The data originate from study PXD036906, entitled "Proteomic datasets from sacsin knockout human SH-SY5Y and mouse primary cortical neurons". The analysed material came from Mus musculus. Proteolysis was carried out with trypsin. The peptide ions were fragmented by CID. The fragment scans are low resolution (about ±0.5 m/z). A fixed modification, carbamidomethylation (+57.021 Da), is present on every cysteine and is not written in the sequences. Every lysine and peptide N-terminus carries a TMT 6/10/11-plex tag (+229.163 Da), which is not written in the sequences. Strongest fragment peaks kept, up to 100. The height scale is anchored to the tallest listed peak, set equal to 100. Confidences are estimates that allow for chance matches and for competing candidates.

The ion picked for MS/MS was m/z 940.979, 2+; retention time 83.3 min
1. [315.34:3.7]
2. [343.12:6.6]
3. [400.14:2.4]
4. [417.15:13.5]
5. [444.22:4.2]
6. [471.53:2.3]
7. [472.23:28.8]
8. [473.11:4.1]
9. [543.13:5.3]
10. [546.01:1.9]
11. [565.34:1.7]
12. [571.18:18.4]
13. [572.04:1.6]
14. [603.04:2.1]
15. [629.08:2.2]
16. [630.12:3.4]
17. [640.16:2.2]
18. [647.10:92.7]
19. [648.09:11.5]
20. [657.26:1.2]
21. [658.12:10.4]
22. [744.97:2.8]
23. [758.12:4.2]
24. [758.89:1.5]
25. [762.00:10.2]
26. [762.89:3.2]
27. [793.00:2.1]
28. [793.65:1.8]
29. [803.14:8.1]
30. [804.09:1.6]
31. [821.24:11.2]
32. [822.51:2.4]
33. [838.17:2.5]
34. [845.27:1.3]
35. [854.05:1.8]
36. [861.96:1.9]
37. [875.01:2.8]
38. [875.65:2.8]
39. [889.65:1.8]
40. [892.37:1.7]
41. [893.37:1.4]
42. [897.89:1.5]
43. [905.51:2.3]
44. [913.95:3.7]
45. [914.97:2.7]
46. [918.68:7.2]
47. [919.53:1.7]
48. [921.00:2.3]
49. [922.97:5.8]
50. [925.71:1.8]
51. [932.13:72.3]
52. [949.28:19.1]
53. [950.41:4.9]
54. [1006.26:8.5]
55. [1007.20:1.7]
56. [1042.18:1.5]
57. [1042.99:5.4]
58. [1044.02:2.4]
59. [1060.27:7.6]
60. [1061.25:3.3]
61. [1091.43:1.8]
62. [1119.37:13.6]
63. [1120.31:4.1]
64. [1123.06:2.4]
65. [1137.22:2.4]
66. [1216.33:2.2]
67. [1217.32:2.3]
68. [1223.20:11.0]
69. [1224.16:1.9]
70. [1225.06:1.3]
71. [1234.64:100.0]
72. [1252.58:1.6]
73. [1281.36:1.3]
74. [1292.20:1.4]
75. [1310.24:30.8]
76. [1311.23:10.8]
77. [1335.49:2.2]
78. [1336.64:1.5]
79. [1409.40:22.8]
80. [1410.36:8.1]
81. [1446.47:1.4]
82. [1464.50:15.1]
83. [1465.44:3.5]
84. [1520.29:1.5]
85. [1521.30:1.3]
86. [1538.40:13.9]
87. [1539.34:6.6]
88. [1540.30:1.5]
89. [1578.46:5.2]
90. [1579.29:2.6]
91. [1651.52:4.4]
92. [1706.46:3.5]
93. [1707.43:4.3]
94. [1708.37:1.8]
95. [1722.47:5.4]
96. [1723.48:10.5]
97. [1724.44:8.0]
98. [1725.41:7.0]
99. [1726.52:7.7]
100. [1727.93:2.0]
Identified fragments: 1234.64: b(9), 647.10: y(5), 1310.24: y(11), 472.23: b(2), 1409.40: y(12), 949.28: b(6), 571.18: b(3), 1464.50: b(11), 1538.40: y(13), 1119.37: b(8), 417.15: y(3), 648.09: y(5) isotope, 821.24: b(5), 1223.20: y(10), 1311.23: y(11) isotope, 658.12: b(4), 762.00: y(6), 1006.26: b(7), 1410.36: y(12) isotope, 803.14: b(5)-H2O, 1060.27: y(9), 1539.34: y(13) isotope, 343.12: b(1), 543.13: a(3), 1578.46: b(12), 950.41: b(6) isotope, 1707.43: b(13) isotope, 473.11: b(2) isotope, 1120.31: b(8) isotope, 1465.44: b(11) isotope, 1706.46: b(13), 1061.25: y(9) isotope, 762.89: y(6) isotope, 1579.29: b(12) isotope, 1217.32: b(9)-NH3, 640.16: b(4)-H2O, 1216.33: b(9)-H2O, 629.08: y(5)-H2O, 1335.49: b(10), 546.01: y(4), 1224.16: y(10) isotope, 1007.20: b(7) isotope, 572.04: b(3) isotope, 804.09: b(5)-H2O isotope, 1336.64: b(10) isotope, 1446.47: b(11)-H2O
Candidate peptides: {"LEVSYQGLDTENQR": "99%"}
Elemental formula: C77[13C]4H130N21[15N]O29 | Monoisotopic mass: 1879.9479 Da | Intensity explained: 71% | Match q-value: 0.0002 | Source protein: Girdin (Ccdc88a, Q5SNZ0) | Location: 754-767 | Protein's organism: Mus musculus | Measured neutral mass: 1879.943 Da